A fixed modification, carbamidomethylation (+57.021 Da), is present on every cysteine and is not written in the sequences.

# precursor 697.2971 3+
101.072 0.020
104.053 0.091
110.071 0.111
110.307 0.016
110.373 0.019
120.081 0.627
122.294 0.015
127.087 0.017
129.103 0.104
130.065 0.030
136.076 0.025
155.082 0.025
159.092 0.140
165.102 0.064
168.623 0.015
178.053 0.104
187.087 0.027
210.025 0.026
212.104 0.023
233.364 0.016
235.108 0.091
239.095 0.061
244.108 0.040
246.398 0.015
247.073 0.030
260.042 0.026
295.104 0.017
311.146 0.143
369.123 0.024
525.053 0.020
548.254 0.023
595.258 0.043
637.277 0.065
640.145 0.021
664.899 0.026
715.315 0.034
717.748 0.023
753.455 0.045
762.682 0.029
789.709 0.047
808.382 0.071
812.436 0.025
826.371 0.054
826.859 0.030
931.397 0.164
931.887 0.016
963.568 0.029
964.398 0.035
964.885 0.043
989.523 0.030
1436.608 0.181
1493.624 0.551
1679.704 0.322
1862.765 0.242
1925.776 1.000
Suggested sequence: RPRM(+15.99)EEEEEAYGWMDF-(-0.98)
Match confidence: more likely than not
Other candidates: -
Peaks accounted for:
- Imm-M, 104.053
- Imm-F, 120.081
- Imm-Y, 136.076
- Imm-W, 159.092
- y1, 165.102
- int AY, 235.108
- int GW, 244.108
- int MD, 247.073
- b10²⁺, 637.277
- b11, 1436.608
- b12, 1493.624
- b13, 1679.704
- b15, 1925.776

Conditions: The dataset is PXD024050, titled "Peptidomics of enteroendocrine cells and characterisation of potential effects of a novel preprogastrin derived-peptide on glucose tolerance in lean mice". Taxonomy: Mus musculus. Data were acquired on peptides that had not been treated with a protease. Which instrument? Q Exactive.